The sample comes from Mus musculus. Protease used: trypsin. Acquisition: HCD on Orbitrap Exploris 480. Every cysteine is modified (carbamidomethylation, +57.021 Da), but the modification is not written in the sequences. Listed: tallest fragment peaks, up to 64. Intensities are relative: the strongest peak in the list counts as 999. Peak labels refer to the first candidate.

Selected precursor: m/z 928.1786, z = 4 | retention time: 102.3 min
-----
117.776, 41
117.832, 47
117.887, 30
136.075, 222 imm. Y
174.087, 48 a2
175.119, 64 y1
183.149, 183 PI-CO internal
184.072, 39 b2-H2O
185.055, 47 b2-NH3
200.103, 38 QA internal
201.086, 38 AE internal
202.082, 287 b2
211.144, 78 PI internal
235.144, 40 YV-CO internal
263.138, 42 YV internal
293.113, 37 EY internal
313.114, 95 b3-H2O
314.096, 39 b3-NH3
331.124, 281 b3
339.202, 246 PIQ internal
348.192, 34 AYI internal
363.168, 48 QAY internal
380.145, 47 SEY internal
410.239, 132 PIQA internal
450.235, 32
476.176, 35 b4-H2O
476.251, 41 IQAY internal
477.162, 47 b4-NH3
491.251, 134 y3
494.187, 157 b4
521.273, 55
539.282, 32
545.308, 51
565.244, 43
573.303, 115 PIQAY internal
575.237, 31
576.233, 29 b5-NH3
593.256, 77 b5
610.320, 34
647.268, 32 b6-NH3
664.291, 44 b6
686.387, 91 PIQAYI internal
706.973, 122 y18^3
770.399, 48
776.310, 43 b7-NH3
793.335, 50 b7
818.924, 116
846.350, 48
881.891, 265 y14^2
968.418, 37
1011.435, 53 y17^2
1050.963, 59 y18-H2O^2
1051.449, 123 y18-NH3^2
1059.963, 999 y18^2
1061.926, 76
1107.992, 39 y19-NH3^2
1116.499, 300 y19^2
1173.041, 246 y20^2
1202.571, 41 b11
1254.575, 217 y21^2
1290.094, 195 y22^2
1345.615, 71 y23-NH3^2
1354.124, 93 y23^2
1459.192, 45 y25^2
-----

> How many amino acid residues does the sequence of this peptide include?
32 residues.

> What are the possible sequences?
NSEYVAEPIQAYIIPSGDAHQSEYIAPCDCRR (confidence 99%)